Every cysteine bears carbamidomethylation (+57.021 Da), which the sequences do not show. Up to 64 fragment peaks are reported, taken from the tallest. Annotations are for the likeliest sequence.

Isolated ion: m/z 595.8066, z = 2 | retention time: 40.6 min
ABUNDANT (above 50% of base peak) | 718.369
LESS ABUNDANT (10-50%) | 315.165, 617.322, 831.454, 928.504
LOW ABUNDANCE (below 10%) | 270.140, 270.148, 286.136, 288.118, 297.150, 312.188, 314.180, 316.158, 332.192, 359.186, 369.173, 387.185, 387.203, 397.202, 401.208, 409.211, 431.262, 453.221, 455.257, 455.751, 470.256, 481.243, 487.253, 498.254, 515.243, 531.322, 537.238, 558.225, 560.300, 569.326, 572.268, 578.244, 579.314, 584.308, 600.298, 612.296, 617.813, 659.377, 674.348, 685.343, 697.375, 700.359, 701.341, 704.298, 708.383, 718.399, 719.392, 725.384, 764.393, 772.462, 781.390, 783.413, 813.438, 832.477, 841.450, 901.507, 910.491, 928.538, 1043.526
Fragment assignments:
y3+ +QGK	332.192
y4+ +V	431.262
y5+ +E	560.300
y6+ +G	617.322
y7+ +T	718.369
y8+ +I	831.454
y9+ +P	928.504
y10+ +D	1043.526
y3-H2O+	314.180
y3-NH3+	315.165
y6-NH3+	600.298
y7-H2O+	700.359
y7-NH3+	701.341
y8-H2O+	813.438
y9-H2O+	910.491
y9-H2O++	455.751
int GEV	286.136
int TGE	288.118
int PIT	312.188
int TGEV	387.185
int PITGE	498.254
Peptide matches: {"FDPITGEVQGK": "99%"}
Chemical formula: C53H83N13O18
Theoretical neutral mass: 1189.5979 Da
Precursor error: +0.6 ppm
Share of listed intensity explained: 78%
Cleavages seen: 8 of 10
Order taken from the database: Q9-K11

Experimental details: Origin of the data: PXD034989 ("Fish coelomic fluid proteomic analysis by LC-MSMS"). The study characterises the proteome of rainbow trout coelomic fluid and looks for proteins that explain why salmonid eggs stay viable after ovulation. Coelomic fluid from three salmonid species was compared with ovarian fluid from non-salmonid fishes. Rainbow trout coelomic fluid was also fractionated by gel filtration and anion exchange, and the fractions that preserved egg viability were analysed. The proteins were cleaved with trypsin. Spectrometer: timsTOF Pro.